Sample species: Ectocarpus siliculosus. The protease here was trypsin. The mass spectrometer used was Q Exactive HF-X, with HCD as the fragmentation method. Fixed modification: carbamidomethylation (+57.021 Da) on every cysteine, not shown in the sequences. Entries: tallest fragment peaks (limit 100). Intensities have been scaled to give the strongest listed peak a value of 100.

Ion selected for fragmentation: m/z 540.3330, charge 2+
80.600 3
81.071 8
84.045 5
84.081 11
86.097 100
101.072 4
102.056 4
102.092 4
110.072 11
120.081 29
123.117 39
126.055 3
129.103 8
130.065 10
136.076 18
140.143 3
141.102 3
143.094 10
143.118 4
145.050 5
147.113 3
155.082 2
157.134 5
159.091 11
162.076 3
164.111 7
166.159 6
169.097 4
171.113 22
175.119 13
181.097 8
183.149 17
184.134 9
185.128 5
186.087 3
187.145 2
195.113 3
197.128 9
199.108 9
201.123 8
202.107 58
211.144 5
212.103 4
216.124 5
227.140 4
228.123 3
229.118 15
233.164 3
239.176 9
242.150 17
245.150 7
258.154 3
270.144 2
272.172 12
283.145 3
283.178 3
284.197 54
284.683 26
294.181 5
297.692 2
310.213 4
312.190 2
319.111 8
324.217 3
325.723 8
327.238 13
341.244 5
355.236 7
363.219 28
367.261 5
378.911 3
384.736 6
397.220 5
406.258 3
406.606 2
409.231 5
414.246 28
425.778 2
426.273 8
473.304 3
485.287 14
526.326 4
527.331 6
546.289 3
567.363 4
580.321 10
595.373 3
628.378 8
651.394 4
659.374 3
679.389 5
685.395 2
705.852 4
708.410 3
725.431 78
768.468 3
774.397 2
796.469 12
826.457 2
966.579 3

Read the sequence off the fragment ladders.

The precursor sits at m/z 540.3330 with charge 2+, so the neutral mass is 1078.651 Da.

In the y series, reading runs from the C-terminus and begins at water plus a proton (19.018):
y1 175.119: +156.101 = R
y? 414.246: +239.127 = a stretch of undetermined residues
y? 527.331: +113.085 = L/I
y? 628.378: +101.047 = T
y? 725.431: +97.053 = P
y? 796.469: +71.038 = A
y? 966.579: +170.110 = a gap that fits A + V, or G + L/I (order open)
MH+ - last y ion: 113.08 = L/I

b series, N-terminal end first, starting from the mass of a proton (1.007):
b2 171.113: +170.106 = a gap that fits A + V, or G + L/I (order open)
b3 284.197: +113.084 = L/I
b4 355.236: +71.039 = A

Between the cleavages of b 171.113 and y 966.579, by the precursor mass: 57.03 = G

Result: LGLAPTL<gap 239.127>R, incomplete where a mass is shown. Each L may be isoleucine.

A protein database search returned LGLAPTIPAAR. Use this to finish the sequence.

PAA accounts for the 239.127 gap (calc. 239.127).
Peptide mass: 1078.650 Da (calculated).

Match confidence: 99%
Peak identities:
175.119	y1
414.246	y4
527.331	y5
628.378	y6
725.431	y7
363.219	y7++
796.469	y8
966.579	y10
171.113	b2
284.197	b3
355.236	b4
397.220	y4-NH3
708.410	y7-NH3
143.118	a2
327.238	a4
242.150	internal GLA
270.144	internal APT
294.181	internal PTI-H2O
312.190	internal PTI
86.097	L/I immonium
Likely co-fragmented peptide: RTPPAGVFYQGWSATPIANGSLGHDIHHPR (6+, m/z 540.78): b2 258.154, y2 272.172, y3 409.231, y4 546.289, b6 580.321, y5 659.374, b7 679.389, y6 774.397, b8 826.457